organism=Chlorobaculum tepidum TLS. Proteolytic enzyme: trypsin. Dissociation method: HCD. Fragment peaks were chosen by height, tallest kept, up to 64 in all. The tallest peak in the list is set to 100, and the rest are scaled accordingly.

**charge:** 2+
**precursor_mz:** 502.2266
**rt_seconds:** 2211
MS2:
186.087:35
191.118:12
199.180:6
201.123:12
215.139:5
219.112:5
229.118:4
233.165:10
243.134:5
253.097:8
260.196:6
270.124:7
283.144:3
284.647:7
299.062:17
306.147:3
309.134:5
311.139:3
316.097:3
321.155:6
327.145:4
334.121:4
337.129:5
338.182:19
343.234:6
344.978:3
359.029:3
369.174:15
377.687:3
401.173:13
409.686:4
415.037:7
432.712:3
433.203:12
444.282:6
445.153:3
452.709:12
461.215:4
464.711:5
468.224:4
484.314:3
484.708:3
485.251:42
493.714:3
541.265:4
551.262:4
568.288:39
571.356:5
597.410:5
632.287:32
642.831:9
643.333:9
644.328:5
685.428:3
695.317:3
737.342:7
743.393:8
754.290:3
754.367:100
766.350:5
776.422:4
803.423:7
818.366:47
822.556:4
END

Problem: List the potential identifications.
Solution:
  GQWM[+15.9949]FYR [secure, 98%]

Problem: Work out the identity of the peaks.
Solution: 338.182: y2; 485.251: y3; 632.287: y4; 818.366: y5; 409.686: y5^2; 186.087: b2; 321.155: y2-NH3; 468.224: y3-NH3; 568.288: y4-CH4SO; 754.367: y5-CH4SO; 377.687: y5-CH4SO^2; 401.173: y5-NH3^2; 493.714: prec-NH3^2

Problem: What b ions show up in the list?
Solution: b2.